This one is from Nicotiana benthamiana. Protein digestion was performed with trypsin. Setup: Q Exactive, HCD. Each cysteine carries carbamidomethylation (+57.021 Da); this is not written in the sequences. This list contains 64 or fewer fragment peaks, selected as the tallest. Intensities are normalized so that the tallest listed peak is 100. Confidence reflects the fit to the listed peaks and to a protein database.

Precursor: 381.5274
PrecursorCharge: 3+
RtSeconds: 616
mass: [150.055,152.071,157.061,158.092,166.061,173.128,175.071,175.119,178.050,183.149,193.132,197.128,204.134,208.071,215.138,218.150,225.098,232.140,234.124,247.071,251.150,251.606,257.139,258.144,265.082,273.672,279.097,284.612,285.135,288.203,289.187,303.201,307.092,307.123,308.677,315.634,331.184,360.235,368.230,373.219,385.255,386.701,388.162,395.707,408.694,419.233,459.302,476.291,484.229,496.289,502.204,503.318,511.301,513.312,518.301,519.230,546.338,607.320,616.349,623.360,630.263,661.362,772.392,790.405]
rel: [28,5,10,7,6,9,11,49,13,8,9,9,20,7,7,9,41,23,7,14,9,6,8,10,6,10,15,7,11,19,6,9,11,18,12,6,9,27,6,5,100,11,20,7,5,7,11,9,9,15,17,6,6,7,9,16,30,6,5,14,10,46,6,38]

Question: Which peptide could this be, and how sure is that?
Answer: SHYNQQPLR, confident, 99%

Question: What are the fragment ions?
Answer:
ion	m/z
y1-17	158.092
y1	175.119
y3^2	193.132
b2	225.098
b4^2	251.606
y2	288.203
b5-17^2	307.123
b5^2	315.634
y3-17	368.230
y3	385.255
b3	388.162
y4-17	496.289
b4	502.204
y4	513.312
b5	630.263

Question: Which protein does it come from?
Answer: Eukaryotic translation initiation factor 3 subunit J-A-like (LOC104231997, A0A1U7X149, Nicotiana sylvestris), residues 313 to 321 (shared; other genes: 1).

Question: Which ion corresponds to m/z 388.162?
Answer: m/z 388.162 is identified as b3, representing the first 3 residues (SHY), charge 1+.